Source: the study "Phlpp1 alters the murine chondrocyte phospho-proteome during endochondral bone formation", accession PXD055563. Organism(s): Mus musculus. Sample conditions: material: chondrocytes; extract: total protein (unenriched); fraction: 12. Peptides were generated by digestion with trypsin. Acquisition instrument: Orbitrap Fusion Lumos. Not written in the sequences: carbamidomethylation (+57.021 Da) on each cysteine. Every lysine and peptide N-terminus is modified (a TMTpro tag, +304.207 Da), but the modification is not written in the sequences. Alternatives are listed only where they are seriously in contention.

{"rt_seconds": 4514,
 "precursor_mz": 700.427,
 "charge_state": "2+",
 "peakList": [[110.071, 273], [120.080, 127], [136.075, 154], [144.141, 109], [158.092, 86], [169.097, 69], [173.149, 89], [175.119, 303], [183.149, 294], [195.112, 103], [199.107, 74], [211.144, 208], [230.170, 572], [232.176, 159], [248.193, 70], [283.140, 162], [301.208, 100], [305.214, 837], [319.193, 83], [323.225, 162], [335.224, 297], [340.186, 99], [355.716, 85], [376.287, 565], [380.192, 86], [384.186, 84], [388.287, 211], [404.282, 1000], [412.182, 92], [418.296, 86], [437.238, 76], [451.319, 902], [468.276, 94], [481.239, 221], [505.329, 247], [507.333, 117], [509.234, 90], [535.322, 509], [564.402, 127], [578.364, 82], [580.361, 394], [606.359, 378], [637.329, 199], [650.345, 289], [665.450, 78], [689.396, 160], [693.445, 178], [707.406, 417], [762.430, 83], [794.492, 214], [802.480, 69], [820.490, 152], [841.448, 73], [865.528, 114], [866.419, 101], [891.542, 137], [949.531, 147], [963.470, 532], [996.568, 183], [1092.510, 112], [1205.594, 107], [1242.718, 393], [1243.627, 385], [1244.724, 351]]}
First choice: VMATIEK, 0.99
Formula: C50[13C]14H112N10[15N]4O17S
Theoretical neutral mass: 1398.8402 Da
Cleavages seen: 6 of 6
Protein: B-cell CLL/lymphoma 7 protein family member C (Bcl7c, O08664)
Measured neutral mass: 1398.839 Da
Labelled peaks:
- 305.214: cleaved tag
- 376.287: a(1)+
- 404.282: b(1)+
- 451.319: y(1)+
- 535.322: b(2)+
- 578.364: a(3)+
- 580.361: y(2)+
- 606.359: b(3)+
- 689.396: b(4)-H2O+
- 693.445: y(3)+
- 707.406: b(4)+
- 794.492: y(4)+
- 802.480: b(5)-H2O+
- 820.490: b(5)+
- 865.528: y(5)+
- 949.531: b(6)+
- 996.568: y(6)+